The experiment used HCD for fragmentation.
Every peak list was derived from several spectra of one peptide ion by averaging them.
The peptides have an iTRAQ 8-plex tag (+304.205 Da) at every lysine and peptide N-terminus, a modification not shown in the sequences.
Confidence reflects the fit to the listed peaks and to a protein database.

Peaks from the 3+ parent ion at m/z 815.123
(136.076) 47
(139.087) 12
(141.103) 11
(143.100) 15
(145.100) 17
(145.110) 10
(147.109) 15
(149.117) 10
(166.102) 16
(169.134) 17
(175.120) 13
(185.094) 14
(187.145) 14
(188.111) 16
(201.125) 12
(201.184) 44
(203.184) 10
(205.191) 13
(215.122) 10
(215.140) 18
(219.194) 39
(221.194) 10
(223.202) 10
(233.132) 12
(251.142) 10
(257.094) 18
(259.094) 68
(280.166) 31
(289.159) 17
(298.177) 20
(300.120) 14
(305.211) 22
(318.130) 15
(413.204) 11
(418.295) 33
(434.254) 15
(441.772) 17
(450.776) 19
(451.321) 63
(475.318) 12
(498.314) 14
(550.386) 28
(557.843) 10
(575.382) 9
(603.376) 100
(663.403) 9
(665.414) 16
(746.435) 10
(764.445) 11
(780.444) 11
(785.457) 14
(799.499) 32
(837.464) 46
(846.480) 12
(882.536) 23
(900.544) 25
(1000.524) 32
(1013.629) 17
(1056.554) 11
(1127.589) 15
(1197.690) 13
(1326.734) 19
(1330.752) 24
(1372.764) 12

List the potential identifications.
IGQPVTITTDIYGDDVK [high, 99%]

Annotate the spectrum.
136.076,imm(Y)
187.145,TI-CO internal
201.125,VT internal
215.140,TI internal
280.166,PVT-H2O internal
298.177,PVT internal
300.120,TTD-H2O internal
305.211,intact tag
318.130,TTD internal
418.295,b1
451.321,y1
475.318,b2
550.386,y2
575.382,a3
603.376,b3
665.414,y3
780.444,y4
799.499,b5
837.464,y5
882.536,b6-H2O
900.544,b6
1000.524,y6
1013.629,b7
1330.752,b10